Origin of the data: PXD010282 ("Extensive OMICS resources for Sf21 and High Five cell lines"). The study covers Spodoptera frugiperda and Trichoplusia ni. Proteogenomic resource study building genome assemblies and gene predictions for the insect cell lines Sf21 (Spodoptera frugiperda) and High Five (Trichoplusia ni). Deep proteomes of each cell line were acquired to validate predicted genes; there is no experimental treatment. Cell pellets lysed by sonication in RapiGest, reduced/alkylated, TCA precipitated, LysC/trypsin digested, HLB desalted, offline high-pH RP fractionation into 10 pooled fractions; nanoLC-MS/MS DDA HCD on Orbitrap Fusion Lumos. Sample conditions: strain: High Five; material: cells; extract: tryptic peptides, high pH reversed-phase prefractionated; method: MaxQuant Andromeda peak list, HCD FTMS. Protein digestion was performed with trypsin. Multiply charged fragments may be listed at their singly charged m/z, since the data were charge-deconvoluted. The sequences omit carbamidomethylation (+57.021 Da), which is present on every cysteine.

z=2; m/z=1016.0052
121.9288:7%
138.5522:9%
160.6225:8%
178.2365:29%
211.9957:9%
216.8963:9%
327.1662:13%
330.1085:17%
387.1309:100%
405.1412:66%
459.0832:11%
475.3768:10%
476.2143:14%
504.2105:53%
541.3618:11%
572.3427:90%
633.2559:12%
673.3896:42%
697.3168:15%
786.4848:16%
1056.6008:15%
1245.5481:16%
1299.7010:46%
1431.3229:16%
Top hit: YN[Ammonia-loss]SGVEVNEGNVLTPTQVK, 0.40
Ions assigned: 572.3427 = y5, 673.3896 = y6, 786.4848 = y7, 1056.6008 = y10, 1299.7010 = y12, 405.1412 = b4, 504.2105 = b5, 633.2559 = b6, 1245.5481 = b12, 330.1085 = b3-H2O, 387.1309 = b4-H2O, 476.2143 = a5, 327.1662 = PTQ internal